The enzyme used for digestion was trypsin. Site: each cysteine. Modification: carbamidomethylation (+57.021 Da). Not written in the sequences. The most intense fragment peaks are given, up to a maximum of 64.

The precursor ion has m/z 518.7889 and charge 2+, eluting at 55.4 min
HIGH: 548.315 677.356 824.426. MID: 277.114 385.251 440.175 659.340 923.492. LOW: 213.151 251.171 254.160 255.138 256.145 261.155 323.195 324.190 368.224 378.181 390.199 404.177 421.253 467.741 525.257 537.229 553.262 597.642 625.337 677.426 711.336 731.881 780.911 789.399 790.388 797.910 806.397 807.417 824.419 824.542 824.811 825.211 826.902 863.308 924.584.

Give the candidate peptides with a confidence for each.
- LVFEYLPR | 99%

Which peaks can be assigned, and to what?
y(6): 824.426
y(4): 548.315
y(5): 677.356
y(3): 385.251
y(7): 923.492
internal FE: 277.114
internal FEY: 440.175
y(5)-18: 659.340
internal FEYL: 553.262
y(3)-17: 368.224
y(2)-18: 254.160

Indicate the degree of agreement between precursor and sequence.
That is an error of -11.6 ppm, since the calculated m/z is 518.7949.